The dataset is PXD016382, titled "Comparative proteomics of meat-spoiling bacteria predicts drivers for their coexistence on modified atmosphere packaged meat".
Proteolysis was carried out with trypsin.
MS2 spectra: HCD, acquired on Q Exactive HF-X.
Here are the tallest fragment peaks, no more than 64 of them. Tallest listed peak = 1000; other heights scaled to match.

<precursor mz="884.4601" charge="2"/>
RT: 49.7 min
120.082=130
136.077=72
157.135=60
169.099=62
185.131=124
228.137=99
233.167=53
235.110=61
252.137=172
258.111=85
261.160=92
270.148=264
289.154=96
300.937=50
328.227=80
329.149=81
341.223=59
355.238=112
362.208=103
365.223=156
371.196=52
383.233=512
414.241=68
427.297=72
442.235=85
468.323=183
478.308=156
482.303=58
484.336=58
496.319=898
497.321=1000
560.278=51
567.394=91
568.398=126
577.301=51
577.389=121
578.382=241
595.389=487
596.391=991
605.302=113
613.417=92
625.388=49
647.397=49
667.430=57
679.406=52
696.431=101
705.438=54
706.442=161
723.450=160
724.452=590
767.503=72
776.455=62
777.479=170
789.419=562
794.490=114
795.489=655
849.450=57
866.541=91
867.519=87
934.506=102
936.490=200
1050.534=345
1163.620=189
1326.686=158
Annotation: y3 261.16, y4 362.21, y9 789.42, y10 936.49, y11 1050.53, y12 1163.62, y13 1326.69, b2 185.13, b4 371.20, b5 442.24, b6 605.30, a2 157.14, a5 414.24, a6 577.30, imm F 120.08, imm Y 136.08
Ranking:
#1 LAEGAYINFPSGSVTGGK [near certain, 99%]
Mods: none
Molecular formula: C79H122N20O26
Calculated monoisotopic mass: 1766.8839 Da
Precursor error: +12.3 ppm
Explained intensity: 21%
Protein's organism: Leuconostoc gelidum